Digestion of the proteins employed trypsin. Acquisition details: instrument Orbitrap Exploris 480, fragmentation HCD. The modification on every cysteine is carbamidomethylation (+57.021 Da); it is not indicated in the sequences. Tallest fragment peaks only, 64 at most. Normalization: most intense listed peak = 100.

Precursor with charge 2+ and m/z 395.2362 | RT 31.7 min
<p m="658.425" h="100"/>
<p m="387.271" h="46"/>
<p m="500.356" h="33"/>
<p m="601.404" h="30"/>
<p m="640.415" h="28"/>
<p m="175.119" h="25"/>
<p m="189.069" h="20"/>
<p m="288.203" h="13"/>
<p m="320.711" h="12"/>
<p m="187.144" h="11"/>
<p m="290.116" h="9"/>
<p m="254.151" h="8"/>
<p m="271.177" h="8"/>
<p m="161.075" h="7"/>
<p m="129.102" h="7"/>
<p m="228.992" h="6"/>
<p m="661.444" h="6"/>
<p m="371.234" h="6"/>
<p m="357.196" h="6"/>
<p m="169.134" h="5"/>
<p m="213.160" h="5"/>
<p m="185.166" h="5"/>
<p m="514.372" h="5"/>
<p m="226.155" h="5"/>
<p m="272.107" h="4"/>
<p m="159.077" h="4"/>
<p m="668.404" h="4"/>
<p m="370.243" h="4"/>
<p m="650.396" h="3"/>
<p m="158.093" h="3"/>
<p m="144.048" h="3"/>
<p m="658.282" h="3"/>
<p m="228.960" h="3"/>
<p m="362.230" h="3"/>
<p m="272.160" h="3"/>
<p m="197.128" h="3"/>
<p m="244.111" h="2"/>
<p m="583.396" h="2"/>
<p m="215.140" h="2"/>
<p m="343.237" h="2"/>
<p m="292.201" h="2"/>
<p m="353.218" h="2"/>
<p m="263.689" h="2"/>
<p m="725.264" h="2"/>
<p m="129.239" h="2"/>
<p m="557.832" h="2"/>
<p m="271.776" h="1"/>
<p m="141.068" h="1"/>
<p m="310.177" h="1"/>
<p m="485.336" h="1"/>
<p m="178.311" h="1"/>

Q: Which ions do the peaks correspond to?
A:
- y1+, 175.119
- y2+, 288.203
- y3+, 387.271
- y4+, 500.356
- y5+, 601.404
- y6+, 658.425
- b2+, 189.069
- b3+, 290.116
- y1-NH3+, 158.093
- y2-NH3+, 271.177
- y3-NH3+, 370.243
- y5-H2O+, 583.396
- y5-H2O++, 292.201
- y6-H2O+, 640.415
- y6-H2O++, 320.711
- b3-H2O+, 272.107
- a2+, 161.075
- internal GT-H2O, 141.068
- internal GT, 159.077
- internal IV-CO, 185.166
- internal TI-CO, 187.144
- internal TI-H2O, 197.128
- internal IV, 213.160
- internal TI, 215.140
- internal GTI-H2O, 254.151
- internal GTI, 272.160

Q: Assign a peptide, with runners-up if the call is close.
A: MGTIVIR
Conf.: 99%

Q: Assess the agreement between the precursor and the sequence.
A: Computed m/z 395.2362, giving 0.0 ppm error.

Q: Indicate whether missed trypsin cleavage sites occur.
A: None present.

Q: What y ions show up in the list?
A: y1, y2, y3, y4, y5 and y6.